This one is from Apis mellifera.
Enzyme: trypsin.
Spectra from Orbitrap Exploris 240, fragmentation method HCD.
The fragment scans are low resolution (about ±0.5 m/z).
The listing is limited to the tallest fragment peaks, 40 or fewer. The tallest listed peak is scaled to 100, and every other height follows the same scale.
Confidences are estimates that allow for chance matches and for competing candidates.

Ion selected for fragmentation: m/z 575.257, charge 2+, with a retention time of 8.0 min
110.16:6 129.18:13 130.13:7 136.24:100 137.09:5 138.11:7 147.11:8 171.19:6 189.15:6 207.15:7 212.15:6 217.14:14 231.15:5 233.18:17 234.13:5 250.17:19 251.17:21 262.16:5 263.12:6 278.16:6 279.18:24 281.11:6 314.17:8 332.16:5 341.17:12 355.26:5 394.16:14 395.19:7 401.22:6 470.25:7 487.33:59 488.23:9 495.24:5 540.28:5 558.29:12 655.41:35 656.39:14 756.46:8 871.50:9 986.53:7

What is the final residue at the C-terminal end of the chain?
Lysine, K.

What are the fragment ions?
y1 +K	147.11
y4 +PNE	487.33
y5 +A	558.29
y6 +P	655.41
y7 +T	756.46
y8 +D	871.50
b2 +YD	279.18
b3 +D	394.16
b4 +T	495.24
y1-H2O	129.18
y4-NH3	470.25
y5-H2O	540.28
b2-NH3	262.16
a2	251.17
y4 isotope	488.23
y6 isotope	656.39

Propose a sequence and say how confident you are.
YDDTPAPNEK (confidence 99%)

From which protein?
TEP1-F (LOC408926, A0A7M7GV35), residues 379 to 388.

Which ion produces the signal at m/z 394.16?
m/z 394.16 is identified as b3, representing the first 3 residues (YDD), charge 1+.